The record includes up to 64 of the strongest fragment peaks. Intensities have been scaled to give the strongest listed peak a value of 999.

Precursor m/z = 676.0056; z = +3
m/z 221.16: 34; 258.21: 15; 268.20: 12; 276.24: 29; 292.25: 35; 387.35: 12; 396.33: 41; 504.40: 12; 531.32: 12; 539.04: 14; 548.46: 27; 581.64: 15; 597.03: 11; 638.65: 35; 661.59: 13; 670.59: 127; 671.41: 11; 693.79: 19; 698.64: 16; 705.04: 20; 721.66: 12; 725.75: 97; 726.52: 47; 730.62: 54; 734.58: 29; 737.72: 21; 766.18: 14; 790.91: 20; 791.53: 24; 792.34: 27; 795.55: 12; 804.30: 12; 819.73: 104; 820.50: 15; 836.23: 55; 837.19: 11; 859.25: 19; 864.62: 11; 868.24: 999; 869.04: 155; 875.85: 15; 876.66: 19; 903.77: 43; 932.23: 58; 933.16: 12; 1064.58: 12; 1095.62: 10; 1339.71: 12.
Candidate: YGAPGLQPFSM(+15.99)TK(+57.02)AVEEK
Conf.: 65%
Other contenders: none in contention
Measured neutral mass: 2024.995 Da
Assignments: 221.16 [b2], 276.24 [y2], 292.25 [b3], 548.46 [y9 2+], 670.59 [y11 2+], 734.58 [y12 2+], 790.91 [y13 2+], 819.73 [y14 2+], 868.24 [y15 2+], 903.77 [y16 2+], 1095.62 [y9]

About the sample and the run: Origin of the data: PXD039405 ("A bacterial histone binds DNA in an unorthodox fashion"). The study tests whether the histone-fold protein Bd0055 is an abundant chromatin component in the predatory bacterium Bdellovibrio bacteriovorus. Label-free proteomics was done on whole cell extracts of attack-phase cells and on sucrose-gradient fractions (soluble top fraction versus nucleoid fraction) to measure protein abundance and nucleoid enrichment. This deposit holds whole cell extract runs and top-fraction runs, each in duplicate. Digestion protease: trypsin. Fragmentation technique: CID. Fragment masses are of low resolution, good to about 0.5 m/z.